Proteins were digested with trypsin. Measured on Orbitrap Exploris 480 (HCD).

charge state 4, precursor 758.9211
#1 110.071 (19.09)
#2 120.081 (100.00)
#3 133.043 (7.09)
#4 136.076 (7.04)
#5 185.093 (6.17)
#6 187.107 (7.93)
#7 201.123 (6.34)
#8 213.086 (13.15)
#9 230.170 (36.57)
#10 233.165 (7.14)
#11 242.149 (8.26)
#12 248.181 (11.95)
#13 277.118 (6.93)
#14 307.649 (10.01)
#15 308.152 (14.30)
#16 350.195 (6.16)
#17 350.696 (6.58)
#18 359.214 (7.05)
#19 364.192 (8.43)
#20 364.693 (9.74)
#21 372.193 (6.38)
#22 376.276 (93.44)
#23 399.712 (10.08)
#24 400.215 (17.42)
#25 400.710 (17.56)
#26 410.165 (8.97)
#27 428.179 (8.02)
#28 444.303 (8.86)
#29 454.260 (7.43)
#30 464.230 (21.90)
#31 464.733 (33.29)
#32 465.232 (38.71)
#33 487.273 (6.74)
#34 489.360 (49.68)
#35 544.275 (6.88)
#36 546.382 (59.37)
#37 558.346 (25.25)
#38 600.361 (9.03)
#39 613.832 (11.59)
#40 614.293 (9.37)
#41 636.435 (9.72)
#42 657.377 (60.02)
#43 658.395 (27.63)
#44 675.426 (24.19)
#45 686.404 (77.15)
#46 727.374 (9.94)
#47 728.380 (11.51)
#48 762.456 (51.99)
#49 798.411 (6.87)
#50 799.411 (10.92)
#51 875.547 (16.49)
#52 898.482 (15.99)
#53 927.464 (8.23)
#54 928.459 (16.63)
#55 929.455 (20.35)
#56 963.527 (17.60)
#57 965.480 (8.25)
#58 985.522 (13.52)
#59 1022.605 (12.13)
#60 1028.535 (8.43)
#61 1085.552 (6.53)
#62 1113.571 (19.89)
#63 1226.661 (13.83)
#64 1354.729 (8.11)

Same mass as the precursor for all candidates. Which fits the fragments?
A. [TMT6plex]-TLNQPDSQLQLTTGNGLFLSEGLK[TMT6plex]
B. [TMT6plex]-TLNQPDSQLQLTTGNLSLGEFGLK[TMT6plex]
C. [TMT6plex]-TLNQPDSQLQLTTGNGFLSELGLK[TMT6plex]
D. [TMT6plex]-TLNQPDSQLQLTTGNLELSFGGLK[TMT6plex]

A
Matched b and y ion counts: 15 for A, 11 for B, 12 for C and 11 for D.

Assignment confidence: confident
Fragment ions:
y(1) 376.276
y(2) 489.360
y(3) 546.382
y(4) 675.426
y(5) 762.456
y(6) 875.547
y(7) 1022.605
b(2) 444.303
b(3) 558.346
b(4) 686.404
b(6) 898.482
b(7) 985.522
b(8) 1113.571
b(9) 1226.661
b(10) 1354.729
y(4)-NH3 658.395
internal PD-CO 185.093
internal LS 201.123
internal PD 213.086
internal QL 242.149
internal QPDS 428.179
imm(F) 120.081
tag ion 230.170